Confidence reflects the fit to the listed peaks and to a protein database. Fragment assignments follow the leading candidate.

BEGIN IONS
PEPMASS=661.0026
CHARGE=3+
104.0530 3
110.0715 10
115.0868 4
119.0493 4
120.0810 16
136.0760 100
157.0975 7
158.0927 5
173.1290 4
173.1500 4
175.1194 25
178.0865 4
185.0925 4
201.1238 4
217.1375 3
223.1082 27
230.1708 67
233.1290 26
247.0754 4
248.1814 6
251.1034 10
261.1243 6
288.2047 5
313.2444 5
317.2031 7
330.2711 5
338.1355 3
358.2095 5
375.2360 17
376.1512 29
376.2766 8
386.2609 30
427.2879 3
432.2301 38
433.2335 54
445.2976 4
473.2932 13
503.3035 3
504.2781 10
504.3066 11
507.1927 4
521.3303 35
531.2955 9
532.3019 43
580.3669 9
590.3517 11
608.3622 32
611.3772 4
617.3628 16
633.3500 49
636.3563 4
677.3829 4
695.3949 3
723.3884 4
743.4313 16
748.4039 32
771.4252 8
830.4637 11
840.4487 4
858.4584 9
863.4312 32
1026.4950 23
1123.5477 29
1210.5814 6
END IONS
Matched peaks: 175.1194: y1 +R, 288.2047: y2 +I, 375.2360: y3 +S, 504.2781: y4 +E, 617.3628: y5 +L, 748.4039: y6 +M, 863.4312: y7 +D, 1026.4950: y8 +Y, 1123.5477: y9 +P, 1210.5814: y10 +S, 521.3303: b2 +YK[TMT6plex], 608.3622: b3 +S, 771.4252: b4 +Y, 858.4584: b5 +S, 158.0927: y1-NH3, 358.2095: y3-NH3, 504.3066: b2-NH3, 590.3517: b3-H2O, 840.4487: b5-H2O, 580.3669: a3, 743.4313: a4, 830.4637: a5, 157.0975: int SP-CO, 173.1290: int SI-CO, 185.0925: int SP, 201.1238: int SI, 223.1082: int SY-CO, 233.1290: int PY-CO, 247.0754: int DM, 251.1034: int SY, 261.1243: int PY, 338.1355: int SYS, 376.1512: int PYD, 427.2879: int K[TMT6plex]S-H2O, 445.2976: int K[TMT6plex]S, 507.1927: int PYDM, 695.3949: int K[TMT6plex]SYS, 104.0530: immonium M, 136.0760: immonium Y, 230.1708: tag ion
Top candidate: YK[TMT6plex]SYSPYDMLESIR
Confidence: very high
Modified residues: a TMT 6/10/11-plex tag on K2; Mass error: -0.3 ppm; Matched intensity: 67%; Cleavages seen: 12 of 13; Observed mass: 1979.986 Da; Stretches of unproven order: Y1-K2

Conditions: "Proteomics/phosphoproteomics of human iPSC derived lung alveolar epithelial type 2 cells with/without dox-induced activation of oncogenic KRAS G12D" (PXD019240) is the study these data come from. The sample was taken from Homo sapiens. The sample: strain: iPSC line with NKX2-1 GFP and SFTPC tdTomato reporters; material: iPSC-derived alveolar epithelial type 2 cells; genotype: doxycycline-inducible KRAS G12D in AAVS1; extract: whole proteome; tmt mix: doxycycline vs vehicle. Peptides were generated by digestion with trypsin. Tandem mass spectra were obtained on Q Exactive HF-X. Where isotope peaks gave a fragment's charge, it was converted to its singly charged m/z.